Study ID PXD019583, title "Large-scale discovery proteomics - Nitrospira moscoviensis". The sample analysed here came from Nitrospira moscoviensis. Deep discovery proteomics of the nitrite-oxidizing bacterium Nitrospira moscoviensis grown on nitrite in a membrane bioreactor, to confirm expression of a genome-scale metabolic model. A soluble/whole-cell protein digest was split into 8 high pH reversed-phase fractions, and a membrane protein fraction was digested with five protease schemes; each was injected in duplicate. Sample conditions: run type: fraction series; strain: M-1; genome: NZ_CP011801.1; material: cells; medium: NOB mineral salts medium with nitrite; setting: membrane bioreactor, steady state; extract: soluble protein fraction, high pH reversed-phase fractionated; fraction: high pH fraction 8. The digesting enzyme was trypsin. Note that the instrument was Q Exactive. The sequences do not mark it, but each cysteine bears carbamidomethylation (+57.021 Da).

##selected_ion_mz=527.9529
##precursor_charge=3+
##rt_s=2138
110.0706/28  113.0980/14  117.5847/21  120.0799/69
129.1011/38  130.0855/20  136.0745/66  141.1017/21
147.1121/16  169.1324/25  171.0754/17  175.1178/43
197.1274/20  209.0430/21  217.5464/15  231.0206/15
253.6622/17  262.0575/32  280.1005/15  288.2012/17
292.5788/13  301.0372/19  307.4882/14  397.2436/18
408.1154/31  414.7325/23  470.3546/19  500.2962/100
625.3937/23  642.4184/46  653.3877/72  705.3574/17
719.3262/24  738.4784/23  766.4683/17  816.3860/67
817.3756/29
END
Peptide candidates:
#1 RHVLFIPANETER, 90%
Modifications: none; Calculated mass: 1580.8423 Da; Precursor error: -3.4 ppm; Explained intensity: 35%; Bonds covered: 5 of 12; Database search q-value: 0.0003; From protein: Putative Glycosyl transferase, family 39 (NITMOv2_4436, A0A0K2GIN5); Position in protein: 497-509; Taxon: Nitrospira moscoviensis; Measured neutral mass: 1580.837 Da
Peak labels:
Imm-H	110.0706
Imm-F	120.0799
y1	175.1178
b4 2+	253.6622
a5	625.3937
b5	653.3877
y6	719.3262
a6	738.4784
b6	766.4683
y7	816.3860